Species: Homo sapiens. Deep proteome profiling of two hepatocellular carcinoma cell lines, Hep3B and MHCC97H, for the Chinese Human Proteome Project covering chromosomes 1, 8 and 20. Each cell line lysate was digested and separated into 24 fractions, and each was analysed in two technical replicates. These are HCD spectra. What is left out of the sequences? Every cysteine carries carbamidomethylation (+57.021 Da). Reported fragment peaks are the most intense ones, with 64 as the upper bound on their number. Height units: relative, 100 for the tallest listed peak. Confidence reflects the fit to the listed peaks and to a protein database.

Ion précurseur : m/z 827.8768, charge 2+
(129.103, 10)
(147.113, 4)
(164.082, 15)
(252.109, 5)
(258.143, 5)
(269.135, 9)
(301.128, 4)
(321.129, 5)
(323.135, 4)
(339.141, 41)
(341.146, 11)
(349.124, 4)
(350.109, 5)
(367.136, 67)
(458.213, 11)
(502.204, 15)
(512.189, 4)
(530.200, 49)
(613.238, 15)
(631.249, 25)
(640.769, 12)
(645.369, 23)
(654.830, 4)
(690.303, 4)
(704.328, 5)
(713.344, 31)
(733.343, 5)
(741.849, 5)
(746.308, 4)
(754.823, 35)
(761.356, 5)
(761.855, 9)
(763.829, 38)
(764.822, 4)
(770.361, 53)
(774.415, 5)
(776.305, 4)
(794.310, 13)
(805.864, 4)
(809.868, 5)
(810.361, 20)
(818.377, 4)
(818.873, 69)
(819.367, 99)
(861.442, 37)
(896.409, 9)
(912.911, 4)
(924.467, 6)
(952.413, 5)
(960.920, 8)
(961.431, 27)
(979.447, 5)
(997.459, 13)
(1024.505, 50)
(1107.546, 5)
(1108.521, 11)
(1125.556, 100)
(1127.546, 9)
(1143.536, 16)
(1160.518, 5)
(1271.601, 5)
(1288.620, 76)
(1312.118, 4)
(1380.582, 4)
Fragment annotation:
- 1125.556: y9
- 819.367: precursor-NH3²⁺
- 1288.620: y10
- 818.873: precursor-H2O²⁺
- 367.136: b4
- 770.361: y13²⁺
- 1024.505: y8
- 530.200: b5
- 339.141: a4
- 861.442: y7
- 754.823: b13²⁺
- 713.344: y11²⁺
- 631.249: b6
- 645.369: y5
- 613.238: b6-H2O
- 502.204: a5
- 794.310: b7
- 640.769: b11²⁺
- 1108.521: y9-NH3
- 129.103: y1-H2O
- 761.855: y13-NH3²⁺
- 252.109: int(GGH)
- 774.415: y6
- 1107.546: y9-H2O
- 733.343: y12-NH3²⁺
- 741.849: y12²⁺
- 761.356: y13-H2O²⁺
- 258.143: y2-H2O
- 350.109: b4-NH3
- 1271.601: y10-NH3
- 301.128: int(HY)
- 147.113: y1
- 690.303: b12²⁺
- 776.305: b7-H2O
- 349.124: b4-H2O
- 512.189: b5-H2O
- 746.308: b13-NH3²⁺
Leading candidate: N[Deamidated]GGHYTYSENRVEK - 0.99
Chemical formula: C70H103N21O26; Precursor error: +0.4 ppm; Explained intensity: 78%; Cleavages seen: 12 of 13; From protein: Parkinson disease protein 7 (PARK7, Q99497); Precursor neutral mass: 1653.739 Da; Order not shown by the fragments: N10-R11